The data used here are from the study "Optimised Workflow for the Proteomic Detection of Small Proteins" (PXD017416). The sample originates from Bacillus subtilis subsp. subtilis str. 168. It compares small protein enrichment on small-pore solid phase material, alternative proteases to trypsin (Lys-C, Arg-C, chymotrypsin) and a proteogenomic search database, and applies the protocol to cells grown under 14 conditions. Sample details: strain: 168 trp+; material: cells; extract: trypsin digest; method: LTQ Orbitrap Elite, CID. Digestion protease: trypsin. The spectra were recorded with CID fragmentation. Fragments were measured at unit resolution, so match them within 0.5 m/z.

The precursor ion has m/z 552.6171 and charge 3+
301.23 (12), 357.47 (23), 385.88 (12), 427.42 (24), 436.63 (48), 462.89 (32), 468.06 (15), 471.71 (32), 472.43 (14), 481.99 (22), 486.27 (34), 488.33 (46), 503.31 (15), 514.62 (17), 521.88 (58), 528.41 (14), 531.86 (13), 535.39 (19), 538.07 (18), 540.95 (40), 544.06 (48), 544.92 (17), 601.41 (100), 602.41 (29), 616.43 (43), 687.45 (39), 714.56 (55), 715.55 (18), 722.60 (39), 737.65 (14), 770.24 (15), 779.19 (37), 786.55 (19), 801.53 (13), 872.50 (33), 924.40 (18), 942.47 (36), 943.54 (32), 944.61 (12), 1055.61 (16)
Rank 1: (+26.02)-VGDDHYGTAILNNLK
Match confidence: 0.55
Competing matches: n/a
Peak identities:
m/z 301.23: y5^2+
m/z 357.47: b6^2+
m/z 385.88: b7^2+
m/z 427.42: b8-H2O^2+
m/z 436.63: b8^2+
m/z 462.89: b9-H2O^2+
m/z 471.71: b9^2+
m/z 472.43: y9^2+
m/z 488.33: y4
m/z 528.41: b10^2+
m/z 601.41: y5
m/z 602.41: y5 13C
m/z 714.56: y6
m/z 715.55: y6 13C
m/z 737.65: y13^2+
m/z 770.24: b7
m/z 924.40: b9-H2O
m/z 942.47: b9
m/z 1055.61: b10